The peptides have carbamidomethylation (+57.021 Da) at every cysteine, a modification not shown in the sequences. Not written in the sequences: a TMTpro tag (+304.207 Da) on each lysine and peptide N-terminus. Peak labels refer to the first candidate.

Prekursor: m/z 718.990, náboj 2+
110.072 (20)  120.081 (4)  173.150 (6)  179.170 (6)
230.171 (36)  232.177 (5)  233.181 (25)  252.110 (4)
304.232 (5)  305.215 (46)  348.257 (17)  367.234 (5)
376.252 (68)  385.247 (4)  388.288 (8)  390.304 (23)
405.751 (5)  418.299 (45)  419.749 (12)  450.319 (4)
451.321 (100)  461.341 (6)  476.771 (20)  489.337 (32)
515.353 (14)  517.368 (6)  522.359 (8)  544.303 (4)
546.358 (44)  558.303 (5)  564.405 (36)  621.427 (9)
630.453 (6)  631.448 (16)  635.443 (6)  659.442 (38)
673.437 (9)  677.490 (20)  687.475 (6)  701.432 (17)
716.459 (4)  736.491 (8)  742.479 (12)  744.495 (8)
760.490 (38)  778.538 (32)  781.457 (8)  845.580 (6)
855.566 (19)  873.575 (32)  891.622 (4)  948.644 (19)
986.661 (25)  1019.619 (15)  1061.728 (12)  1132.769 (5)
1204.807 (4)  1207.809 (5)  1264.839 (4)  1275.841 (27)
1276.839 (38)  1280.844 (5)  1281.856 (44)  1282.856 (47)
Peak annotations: intact tag at 305.215 | a_1 at 348.257 | b_1 at 376.252 | int(LGIT) at 385.247 | y_1 at 451.321 | a_2 at 461.341 | b_2 at 489.337 | y_7-H2O++ at 522.359 | b_3 at 546.358 | y_2 at 564.405 | a_4 at 631.448 | b_4 at 659.442 | y_3 at 677.490 | b_5-H2O at 742.479 | b_5 at 760.490 | y_4 at 778.538 | a_6 at 845.580 | b_6-H2O at 855.566 | b_6 at 873.575 | y_5 at 891.622 | y_6 at 948.644 | b_7 at 986.661 | y_7 at 1061.728
Shortlist: {"ALGITLIK": "99%"}
PTMs: only the fixed ones
Formula: C55[13C]14H123N11[15N]4O16
Calculated monoisotopic mass: 1435.9623 Da
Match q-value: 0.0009
Protein match: Glycerol-3-phosphate dehydrogenase 1-like protein (GPD1L, Q8N335)
Residues: 115-122
Residues the ladder does not order: none

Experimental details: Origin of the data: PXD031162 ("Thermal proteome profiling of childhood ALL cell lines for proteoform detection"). Sample: Homo sapiens. Thermal proteome profiling of 20 childhood B cell precursor acute lymphoblastic leukemia cell lines was used to detect functional proteoform groups from peptide melting curves and to link proteoform thermal stability to drug sensitivity. Each TMTpro 16-plex set combines eight heating temperatures (41–63 °C) of two cell lines and was deeply fractionated by HiRIEF before LC-MS/MS. Sample details: material: cells; health: childhood B cell precursor acute lymphoblastic leukemia; extract: soluble protein after heat treatment; fraction: 56. enzyme=trypsin. Mass spectrometer Q Exactive HF, fragmentation HCD.